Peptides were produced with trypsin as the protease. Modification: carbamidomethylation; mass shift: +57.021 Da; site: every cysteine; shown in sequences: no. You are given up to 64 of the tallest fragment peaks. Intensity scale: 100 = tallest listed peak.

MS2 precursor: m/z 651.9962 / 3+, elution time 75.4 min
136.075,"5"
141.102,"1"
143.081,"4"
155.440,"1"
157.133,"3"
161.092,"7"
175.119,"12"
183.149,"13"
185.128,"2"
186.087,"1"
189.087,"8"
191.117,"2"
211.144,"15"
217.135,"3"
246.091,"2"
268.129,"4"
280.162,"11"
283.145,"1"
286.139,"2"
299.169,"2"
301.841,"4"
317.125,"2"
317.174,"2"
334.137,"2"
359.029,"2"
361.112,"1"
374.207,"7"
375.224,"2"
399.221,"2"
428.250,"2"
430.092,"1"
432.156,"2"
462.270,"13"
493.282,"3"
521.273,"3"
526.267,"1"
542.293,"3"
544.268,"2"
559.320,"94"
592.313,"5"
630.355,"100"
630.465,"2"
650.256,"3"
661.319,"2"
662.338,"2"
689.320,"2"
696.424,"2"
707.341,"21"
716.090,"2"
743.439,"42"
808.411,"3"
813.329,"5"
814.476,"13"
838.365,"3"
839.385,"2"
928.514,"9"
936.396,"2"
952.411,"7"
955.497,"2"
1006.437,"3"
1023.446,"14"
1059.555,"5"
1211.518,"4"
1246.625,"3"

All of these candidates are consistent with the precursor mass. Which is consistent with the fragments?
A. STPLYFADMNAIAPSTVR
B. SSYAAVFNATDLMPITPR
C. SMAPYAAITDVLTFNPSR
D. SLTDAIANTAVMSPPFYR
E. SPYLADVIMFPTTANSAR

A, i.e. STPLYFADMNAIAPSTVR. Totals of matched b and y ions: 12 for A, 1 for B, 1 for C, 1 for D and 1 for E.

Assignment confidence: firm, 99%
Labelled peaks:
- immonium Y, 136.075
- int AI-CO, 157.133
- a2, 161.092
- y1, 175.119
- int PL-CO, 183.149
- int AI, 185.128
- int NA, 186.087
- b2, 189.087
- int PL, 211.144
- int MN, 246.091
- b3-H2O, 268.129
- y5^2, 280.162
- b3, 286.139
- int NAI, 299.169
- int MNA, 317.125
- int FAD, 334.137
- int PLY, 374.207
- b4, 399.221
- int ADMN, 432.156
- y4, 462.270
- y10-H2O^2, 521.273
- y5-NH3, 542.293
- b5-H2O, 544.268
- y5, 559.320
- int PLYFA, 592.313
- y6, 630.355
- int PLYFAD, 707.341
- y7, 743.439
- y8, 814.476
- y9, 928.514
- y10, 1059.555